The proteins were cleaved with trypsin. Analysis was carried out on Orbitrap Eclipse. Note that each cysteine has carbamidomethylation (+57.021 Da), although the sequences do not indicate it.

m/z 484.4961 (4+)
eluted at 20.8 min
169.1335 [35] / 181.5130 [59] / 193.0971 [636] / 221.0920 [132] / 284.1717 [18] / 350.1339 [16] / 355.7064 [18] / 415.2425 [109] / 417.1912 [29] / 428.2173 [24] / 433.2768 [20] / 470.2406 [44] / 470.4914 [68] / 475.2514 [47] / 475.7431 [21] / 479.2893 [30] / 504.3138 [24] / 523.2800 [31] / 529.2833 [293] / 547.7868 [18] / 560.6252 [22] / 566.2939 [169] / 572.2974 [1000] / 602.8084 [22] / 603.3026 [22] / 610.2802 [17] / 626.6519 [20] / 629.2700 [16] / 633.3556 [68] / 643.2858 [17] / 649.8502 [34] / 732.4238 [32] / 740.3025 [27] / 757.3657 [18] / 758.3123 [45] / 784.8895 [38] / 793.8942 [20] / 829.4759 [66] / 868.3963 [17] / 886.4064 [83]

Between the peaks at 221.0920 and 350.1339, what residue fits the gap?
The spacing of 129.0419 matches glutamate (E), whose residue mass is 129.0426.

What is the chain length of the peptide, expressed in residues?
Peptide length = 17 residues.

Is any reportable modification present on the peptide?
None to report.

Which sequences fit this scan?
1. GYEMRPEDKPVEAASKK (almost certain)

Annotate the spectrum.
y4 433.2768, y5 504.3138, y6 633.3556, y7 732.4238, y8 829.4759, y8++ 415.2425, y9++ 479.2893, y12++ 649.8502, y14+++ 529.2833, y15+++ 572.2974, y16+++ 626.6519, y16++++ 470.2406, b2 221.0920, b3 350.1339, a2 193.0971, internal EMR 417.1912, y16++++ isotope 470.4914